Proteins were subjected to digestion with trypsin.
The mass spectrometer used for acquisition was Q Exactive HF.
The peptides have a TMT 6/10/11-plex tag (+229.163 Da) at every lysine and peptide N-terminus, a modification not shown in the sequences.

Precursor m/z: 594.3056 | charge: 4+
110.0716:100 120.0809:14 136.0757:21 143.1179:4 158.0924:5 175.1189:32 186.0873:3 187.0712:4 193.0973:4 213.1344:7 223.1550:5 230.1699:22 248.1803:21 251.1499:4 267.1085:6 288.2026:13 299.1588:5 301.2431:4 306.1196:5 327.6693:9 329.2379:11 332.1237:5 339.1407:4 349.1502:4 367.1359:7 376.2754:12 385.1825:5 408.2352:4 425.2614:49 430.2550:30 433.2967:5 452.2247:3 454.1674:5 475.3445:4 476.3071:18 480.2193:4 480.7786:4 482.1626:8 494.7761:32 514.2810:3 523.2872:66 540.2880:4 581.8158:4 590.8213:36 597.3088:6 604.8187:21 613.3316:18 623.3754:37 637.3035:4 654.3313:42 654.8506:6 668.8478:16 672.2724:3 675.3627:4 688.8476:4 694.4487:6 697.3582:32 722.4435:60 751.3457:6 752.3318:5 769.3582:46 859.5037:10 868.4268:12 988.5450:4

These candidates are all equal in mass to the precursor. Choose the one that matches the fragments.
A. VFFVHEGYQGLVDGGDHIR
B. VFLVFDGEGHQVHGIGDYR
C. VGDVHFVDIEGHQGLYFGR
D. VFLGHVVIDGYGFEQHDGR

A - VFFVHEGYQGLVDGGDHIR.

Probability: 99%
Labelled peaks: 110.0716 (imm(H)), 523.2872 (b7^2+), 722.4435 (b4), 425.2614 (y3), 769.3582 (y7), 654.3313 (y6), 623.3754 (b3), 175.1189 (y1), 697.3582 (b10^2+), 494.7761 (b6^2+), 430.2550 (b5^2+), 230.1699 (cleaved tag), 604.8187 (b8^2+), 136.0757 (imm(Y)), 476.3071 (b2), 668.8478 (b9^2+), 120.0809 (imm(F)), 288.2026 (y2), 868.4268 (y8), 329.2379 (b1), 859.5037 (b5), 327.6693 (y6^2+), 213.1344 (y3^2+), 367.1359 (internal-GGDH), 267.1085 (internal-HE), 694.4487 (a4), 751.3457 (y7-18), 597.3088 (y5), 223.1550 (internal-HI-28), 385.1825 (y7^2+), 752.3318 (y7-17), 299.1588 (y5^2+), 158.0924 (y1-17), 251.1499 (internal-HI), 349.1502 (internal-GYQ), 408.2352 (y3-17), 988.5450 (b6), 301.2431 (a1), 187.0712 (internal-EG), 637.3035 (y6-17), 688.8476 (b10-17^2+), 540.2880 (y4), 514.2810 (b7-18^2+), 186.0873 (internal-QG)